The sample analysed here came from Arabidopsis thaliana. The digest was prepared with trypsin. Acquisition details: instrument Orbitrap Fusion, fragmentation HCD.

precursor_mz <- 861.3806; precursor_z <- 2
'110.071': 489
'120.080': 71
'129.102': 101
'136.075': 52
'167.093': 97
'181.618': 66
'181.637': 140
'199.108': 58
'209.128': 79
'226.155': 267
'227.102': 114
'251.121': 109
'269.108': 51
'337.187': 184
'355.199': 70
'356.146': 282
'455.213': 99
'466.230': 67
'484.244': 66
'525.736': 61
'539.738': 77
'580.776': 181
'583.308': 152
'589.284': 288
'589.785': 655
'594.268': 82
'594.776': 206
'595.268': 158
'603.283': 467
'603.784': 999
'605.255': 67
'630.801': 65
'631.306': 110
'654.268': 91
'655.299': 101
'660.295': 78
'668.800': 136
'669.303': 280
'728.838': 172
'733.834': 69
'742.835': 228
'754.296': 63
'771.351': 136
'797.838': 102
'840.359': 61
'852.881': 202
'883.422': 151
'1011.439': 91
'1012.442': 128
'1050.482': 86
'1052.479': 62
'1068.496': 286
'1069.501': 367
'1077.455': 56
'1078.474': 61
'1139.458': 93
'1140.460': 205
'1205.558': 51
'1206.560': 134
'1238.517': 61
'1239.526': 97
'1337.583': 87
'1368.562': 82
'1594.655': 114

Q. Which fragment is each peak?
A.
mz,ion
654.27,y5
1139.46,y11
1238.52,y12
226.16,b2
355.20,b3
484.24,b4
583.31,b5
883.42,b9
1068.50,b11
1205.56,b12
603.28,b12++
668.80,b13++
209.13,b2-NH3
337.19,b3-H2O
466.23,b4-H2O
1050.48,b11-H2O
594.27,b12-H2O++
594.78,b12-NH3++
660.30,b13-NH3++
733.83,b14-NH3++
852.88,prec-NH3++
356.15,PEE internal
455.21,PEEV internal
110.07,immonium H
120.08,immonium F
136.08,immonium Y
1069.50,b11 13C

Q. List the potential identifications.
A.
#1 KPEEVGAGDQGHMFGY (confident)

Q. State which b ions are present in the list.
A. b2, b3, b4, b5, b9, b11, b12 and b13.

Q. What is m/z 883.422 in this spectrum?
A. m/z 883.422: b9, the first 9 residues (KPEEVGAGD), charge 1+.

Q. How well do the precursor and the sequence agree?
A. The calculated m/z is 861.3830, so the error is -2.8 ppm.

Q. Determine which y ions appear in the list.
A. y5, y11 and y12.